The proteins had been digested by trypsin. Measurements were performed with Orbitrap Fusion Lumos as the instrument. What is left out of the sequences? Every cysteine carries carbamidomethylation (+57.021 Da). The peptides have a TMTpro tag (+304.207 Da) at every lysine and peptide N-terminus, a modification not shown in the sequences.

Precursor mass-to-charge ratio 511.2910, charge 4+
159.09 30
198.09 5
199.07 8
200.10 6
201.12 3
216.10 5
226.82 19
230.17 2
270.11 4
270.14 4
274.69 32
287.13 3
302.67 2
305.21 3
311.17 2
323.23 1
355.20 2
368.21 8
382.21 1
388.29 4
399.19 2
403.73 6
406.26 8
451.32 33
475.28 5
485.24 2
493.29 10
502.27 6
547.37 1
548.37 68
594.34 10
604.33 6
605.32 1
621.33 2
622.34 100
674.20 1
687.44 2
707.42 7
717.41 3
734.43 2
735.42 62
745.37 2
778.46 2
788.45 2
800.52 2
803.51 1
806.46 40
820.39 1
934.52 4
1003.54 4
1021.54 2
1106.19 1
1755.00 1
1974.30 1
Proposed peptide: TSELAQSLSSWPK
Reliability: confident
PTMs: only the fixed ones; Formula: C79[13C]14H150N18[15N]4O28; Calculated monoisotopic mass: 2041.1341 Da; Share of listed intensity explained: 83%; Bond coverage: 9 of 12; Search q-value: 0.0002; Precursor neutral mass: 2041.135 Da; Order not fixed by the main ion series: L8-W11
Fragment matches: Imm-W (159.09), int. QS-18 (198.09), int. AQ (200.10), int. SL (201.12), int. QS (216.10), y2(2+) (274.69), int. AQS (287.13), whole tag (305.21), b1 (406.26), y1 (451.32), b2-18 (475.28), b2 (493.29), y2 (548.37), a3 (594.34), b3-18 (604.33), b3 (622.34), a4 (707.42), b4-18 (717.41), b4 (735.42), a5 (778.46), b5-18 (788.45), b5 (806.46), b6 (934.52), b7-18 (1003.54), b7 (1021.54)